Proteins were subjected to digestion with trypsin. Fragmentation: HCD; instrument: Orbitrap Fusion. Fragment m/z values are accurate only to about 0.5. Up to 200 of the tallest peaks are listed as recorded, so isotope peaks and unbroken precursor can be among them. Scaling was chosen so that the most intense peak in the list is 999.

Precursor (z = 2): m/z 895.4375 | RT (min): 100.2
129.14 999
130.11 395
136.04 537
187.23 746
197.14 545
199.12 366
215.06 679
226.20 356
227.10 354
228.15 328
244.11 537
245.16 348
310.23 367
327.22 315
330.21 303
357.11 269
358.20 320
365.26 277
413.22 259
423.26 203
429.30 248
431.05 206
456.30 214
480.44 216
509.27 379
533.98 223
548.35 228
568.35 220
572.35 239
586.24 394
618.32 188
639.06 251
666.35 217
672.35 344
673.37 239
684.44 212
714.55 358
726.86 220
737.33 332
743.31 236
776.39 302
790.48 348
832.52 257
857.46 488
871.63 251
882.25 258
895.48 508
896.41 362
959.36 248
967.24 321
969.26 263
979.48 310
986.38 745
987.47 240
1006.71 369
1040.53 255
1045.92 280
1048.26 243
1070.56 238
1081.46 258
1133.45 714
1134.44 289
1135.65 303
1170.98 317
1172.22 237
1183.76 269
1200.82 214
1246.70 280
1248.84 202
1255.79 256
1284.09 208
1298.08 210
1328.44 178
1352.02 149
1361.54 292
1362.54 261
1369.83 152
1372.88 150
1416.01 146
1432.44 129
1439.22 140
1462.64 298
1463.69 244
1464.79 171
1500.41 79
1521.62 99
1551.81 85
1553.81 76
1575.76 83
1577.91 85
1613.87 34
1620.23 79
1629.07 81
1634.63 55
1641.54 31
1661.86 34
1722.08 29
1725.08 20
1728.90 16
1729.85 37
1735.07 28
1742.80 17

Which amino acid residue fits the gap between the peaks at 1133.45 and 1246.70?
A difference of 113.25 is observed; it matches leucine or isoleucine (L/I), residue mass 113.08.

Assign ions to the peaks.
365.26 y3 +SMK
509.27 y5 +GS
672.35 y6 +Y
743.31 y7 +A
857.46 y8 +N
986.38 y9 +E
1133.45 y10 +F
1246.70 y11 +L
1361.54 y12 +D
1462.64 y13 +T
1575.76 y14 +L
215.06 b2 +IT
429.30 b4 +LT
129.14 y1-H2O
197.14 b2-H2O
310.23 b3-H2O
187.23 a2
136.04 immonium Y
987.47 y9 iso1
1134.44 y10 iso1
1362.54 y12 iso1
1463.69 y13 iso1

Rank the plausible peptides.
* ITLTDLFENAYGSSMK (very high)

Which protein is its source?
Rho GTPase-activating protein SYDE2 (SYDE2, Q5VT97), residues 245 to 260.

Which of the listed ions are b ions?
b2 and b4.

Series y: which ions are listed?
y3, y5, y6, y7, y8, y9, y10, y11, y12, y13 and y14.

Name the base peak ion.
Ion y1-H2O is the peak at m/z 129.14: the last residue (K), charge 1+ after loss of water.